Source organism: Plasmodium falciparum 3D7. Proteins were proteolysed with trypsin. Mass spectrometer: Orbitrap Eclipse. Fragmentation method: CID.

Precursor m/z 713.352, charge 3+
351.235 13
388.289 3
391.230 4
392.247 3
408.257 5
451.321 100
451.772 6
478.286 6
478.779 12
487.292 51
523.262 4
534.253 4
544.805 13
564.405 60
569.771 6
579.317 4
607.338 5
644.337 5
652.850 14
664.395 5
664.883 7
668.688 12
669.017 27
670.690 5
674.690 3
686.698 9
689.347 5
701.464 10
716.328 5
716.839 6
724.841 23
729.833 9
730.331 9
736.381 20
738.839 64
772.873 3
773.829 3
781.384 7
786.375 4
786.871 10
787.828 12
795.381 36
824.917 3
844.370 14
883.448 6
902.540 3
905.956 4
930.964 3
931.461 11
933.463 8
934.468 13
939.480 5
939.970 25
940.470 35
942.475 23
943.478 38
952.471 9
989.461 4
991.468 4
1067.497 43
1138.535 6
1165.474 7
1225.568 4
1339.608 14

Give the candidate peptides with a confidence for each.
#1 [TMTpro]-SSQEFS[Phospho]DASNHIK[TMTpro] 99%

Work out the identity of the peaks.
451.321: y1, 738.839: b11-H3PO4^2, 564.405: y2, 487.292: y6^2, 1067.497: b7-H3PO4, 795.381: b12-H3PO4^2, 736.381: b4, 652.850: y9-H3PO4^2, 844.370: b12^2, 1339.608: b10-H3PO4, 351.235: y3^2, 544.805: y7^2, 478.779: y6-NH3^2, 787.828: b11^2, 701.464: y3, 952.471: b6-H3PO4, 1165.474: b7, 883.448: b5, 478.286: y6-H2O^2, 1138.535: b8-H3PO4, 451.772: y5^2, 607.338: b3, 408.257: y4^2, 1225.568: b9-H3PO4, 579.317: y8-H3PO4^2, 392.247: b1, 824.917: y12-H3PO4^2, 902.540: y5

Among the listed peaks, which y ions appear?
y1, y2, y3, y4, y5, y6 and y7.

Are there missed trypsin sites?
It has none.

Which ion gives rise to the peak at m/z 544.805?
Ion: y7^2. m/z: 544.805. Corresponds to the last 7 residues (DASNHIK), charge 2+.

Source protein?
Multidrug resistance protein 2 (PF3D7_1447900, Q8IKZ6), residues 971 to 983.